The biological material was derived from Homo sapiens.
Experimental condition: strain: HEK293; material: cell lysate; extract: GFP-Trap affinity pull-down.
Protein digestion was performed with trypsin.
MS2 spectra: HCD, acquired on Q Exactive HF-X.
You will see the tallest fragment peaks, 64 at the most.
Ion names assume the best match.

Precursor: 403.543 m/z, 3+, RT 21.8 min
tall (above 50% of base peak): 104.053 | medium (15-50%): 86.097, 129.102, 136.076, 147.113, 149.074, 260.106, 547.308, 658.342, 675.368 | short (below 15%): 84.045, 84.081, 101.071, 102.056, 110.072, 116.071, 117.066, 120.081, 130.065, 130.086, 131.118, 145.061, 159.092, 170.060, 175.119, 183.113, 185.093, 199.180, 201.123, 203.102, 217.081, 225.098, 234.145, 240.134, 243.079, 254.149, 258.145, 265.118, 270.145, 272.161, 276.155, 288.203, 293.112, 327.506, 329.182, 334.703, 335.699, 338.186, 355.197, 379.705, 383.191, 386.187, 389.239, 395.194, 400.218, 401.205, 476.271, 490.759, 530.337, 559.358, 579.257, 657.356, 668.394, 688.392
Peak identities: 147.113: y(1); 559.358: y(6); 688.392: y(7); 490.759: y(9)++; 327.506: y(9)+++; 129.102: y(1)-H2O; 130.086: y(1)-NH3; 335.699: y(7)-H2O++; 400.218: y(8)-H2O++; 102.056: a(1); 201.123: a(2); 84.045: immonium E-H2O; 84.081: immonium K-NH3; 136.076: immonium Y
First choice: EVYEEAGVKGK
Conf.: 75%
Other possibilities: GSKALAEFEEK (prob. 10%)
The fragments do not clearly separate these candidates.
Observed mass: 1207.607 Da